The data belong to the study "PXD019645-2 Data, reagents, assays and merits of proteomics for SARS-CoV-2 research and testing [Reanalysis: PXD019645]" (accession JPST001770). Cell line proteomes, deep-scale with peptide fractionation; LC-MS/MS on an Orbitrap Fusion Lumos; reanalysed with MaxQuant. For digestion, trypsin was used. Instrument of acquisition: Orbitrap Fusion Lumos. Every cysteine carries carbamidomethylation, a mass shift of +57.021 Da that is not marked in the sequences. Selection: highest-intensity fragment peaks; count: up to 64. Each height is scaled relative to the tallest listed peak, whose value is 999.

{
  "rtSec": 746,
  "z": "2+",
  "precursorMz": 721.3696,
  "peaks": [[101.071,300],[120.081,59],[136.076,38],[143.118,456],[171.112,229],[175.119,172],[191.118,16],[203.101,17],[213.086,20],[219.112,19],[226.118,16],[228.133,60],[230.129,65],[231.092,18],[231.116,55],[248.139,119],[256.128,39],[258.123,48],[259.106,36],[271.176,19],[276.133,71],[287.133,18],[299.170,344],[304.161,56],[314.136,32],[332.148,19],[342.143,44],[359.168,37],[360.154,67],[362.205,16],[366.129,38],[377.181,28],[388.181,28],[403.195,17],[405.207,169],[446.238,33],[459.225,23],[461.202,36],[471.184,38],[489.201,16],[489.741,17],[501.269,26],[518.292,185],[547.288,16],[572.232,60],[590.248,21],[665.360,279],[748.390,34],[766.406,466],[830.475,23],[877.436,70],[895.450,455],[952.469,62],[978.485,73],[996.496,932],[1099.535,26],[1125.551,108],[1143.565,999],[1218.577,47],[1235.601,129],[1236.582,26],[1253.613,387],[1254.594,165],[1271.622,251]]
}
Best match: AVQFTETFLTER
Estimated confidence: firm, 99%
Mass error: -0.2 ppm
Share of listed intensity explained: 86%
Bonds covered: 10 of 11
Observed mass: 1440.725 Da
Assigned peaks: 101.07: Imm-Q | 120.08: Imm-F | 143.12: a2 | 171.11: b2 | 175.12: y1 | 228.13: internal VQ | 248.14: internal QF-28 | 271.18: a3 | 276.13: internal QF | 287.13: y2-17 | 299.17: b3 | 304.16: y2 | 359.17: internal QFT-18 | 362.21: internal TFL | 377.18: internal QFT | 388.18: y3-17 | 405.21: y3 | 446.24: b4 | 501.27: y4-17 | 518.29: y4 | 547.29: b5 | 665.36: y5 | 748.39: y6-18 | 766.41: y6 | 877.44: y7-18 | 895.45: y7 | 978.49: y8-18 | 996.50: y8 | 1125.55: y9-18 | 1143.57: y9 | 1253.61: y10-18 | 1254.59: y10-17 | 1271.62: y10